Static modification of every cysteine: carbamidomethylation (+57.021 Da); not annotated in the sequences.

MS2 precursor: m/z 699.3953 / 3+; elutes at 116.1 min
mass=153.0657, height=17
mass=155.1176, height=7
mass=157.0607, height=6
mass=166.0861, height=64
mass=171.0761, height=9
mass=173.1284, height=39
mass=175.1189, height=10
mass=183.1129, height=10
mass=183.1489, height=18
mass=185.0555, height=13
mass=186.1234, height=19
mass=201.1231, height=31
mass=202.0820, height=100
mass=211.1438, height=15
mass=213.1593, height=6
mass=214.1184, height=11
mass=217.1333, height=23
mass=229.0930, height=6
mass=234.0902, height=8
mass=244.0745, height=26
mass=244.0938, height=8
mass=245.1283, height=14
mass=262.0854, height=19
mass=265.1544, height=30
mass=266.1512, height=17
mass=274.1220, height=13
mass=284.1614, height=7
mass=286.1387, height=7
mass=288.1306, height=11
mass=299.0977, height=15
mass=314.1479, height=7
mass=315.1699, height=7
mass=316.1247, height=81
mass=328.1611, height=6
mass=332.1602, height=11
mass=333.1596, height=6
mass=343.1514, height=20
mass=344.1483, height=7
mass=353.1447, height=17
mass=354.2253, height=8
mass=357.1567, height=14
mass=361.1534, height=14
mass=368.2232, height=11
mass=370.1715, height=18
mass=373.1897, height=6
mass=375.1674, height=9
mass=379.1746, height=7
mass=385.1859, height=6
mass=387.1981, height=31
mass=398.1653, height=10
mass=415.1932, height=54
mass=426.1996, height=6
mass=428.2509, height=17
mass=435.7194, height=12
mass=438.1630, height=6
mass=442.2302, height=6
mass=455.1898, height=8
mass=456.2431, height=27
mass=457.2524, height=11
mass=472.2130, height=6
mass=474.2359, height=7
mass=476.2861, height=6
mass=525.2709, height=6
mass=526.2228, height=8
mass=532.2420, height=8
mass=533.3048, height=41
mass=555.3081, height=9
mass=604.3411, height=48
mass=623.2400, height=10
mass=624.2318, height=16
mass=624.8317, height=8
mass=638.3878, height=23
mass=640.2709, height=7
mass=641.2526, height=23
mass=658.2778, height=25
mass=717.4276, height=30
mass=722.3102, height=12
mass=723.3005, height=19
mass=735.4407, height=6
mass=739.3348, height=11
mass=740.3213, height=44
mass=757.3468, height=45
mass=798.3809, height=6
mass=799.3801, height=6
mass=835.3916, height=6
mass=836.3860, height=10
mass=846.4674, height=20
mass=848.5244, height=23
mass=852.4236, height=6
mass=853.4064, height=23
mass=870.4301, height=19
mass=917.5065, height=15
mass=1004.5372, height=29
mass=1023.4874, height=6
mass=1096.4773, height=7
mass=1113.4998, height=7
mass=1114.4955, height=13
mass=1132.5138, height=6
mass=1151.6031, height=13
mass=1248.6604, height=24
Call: LGKEPLPLPFSAELAGSTLR, 99%
Modified residues: none
Theoretical neutral mass: 2095.1677 Da
Precursor error: -1.7 ppm
Intensity explained: 22%
Bond coverage: 13 of 19
Precursor neutral mass: 2095.164 Da
Fragment matches:
175.12  y1
186.12  y3-18^2
314.15  int. PFS-18
332.16  int. PFS
368.22  b7^2
428.25  b4
476.29  y4
532.24  int. PFSAE
533.30  y5
604.34  y6
624.83  y12^2
638.39  b6
717.43  y7
735.44  b7
846.47  y8
848.52  b8
917.51  y9
1004.54  y10
1151.60  y11
1248.66  y12

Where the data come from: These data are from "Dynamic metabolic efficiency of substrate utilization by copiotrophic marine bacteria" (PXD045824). Organisms in this study: Alteromonas macleodii and Ruegeria pomeroyi DSS-3. Proteins were proteolysed with trypsin. Data were collected on Orbitrap Fusion.